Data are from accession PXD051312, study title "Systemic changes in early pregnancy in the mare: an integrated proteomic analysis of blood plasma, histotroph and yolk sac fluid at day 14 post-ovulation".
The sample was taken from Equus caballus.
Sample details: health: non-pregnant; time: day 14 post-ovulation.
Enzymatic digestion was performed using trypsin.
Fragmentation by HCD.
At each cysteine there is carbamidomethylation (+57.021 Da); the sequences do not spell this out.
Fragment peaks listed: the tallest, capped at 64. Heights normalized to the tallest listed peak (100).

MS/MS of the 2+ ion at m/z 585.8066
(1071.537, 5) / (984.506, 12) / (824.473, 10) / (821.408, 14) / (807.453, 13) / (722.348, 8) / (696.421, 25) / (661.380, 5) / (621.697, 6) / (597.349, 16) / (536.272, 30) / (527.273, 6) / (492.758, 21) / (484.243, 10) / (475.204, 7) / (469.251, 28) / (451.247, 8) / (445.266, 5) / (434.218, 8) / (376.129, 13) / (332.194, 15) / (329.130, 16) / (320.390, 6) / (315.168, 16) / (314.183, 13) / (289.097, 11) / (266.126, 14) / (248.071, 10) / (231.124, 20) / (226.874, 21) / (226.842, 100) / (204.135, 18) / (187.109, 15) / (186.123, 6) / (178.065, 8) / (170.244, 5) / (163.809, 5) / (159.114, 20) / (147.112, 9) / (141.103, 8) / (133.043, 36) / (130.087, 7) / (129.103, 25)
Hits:
#1 VSCQVKHQGK	very high
Intensity explained: 68%
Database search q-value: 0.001
Observed mass: 1169.599 Da
Specificity: one end was not made by the enzyme
Order not shown by the fragments: none
Fragment ions:
147.11: y1
204.14: y2
332.19: y3
469.25: y4
597.35: y5
696.42: y6
824.47: y7
984.51: y8
492.76: y8(2+)
1071.54: y9
536.27: y9(2+)
187.11: b2
475.20: b4
484.24: b8(2+)
129.10: y1-18
130.09: y1-17
186.12: y2-18
314.18: y3-18
315.17: y3-17
807.45: y7-17
527.27: y9-18(2+)
329.13: b3-18
821.41: b7-18
159.11: a2
248.07: int(SC)
266.13: int(HQ)
289.10: int(CQ)
376.13: int(SCQ)
133.04: immonium C(cam)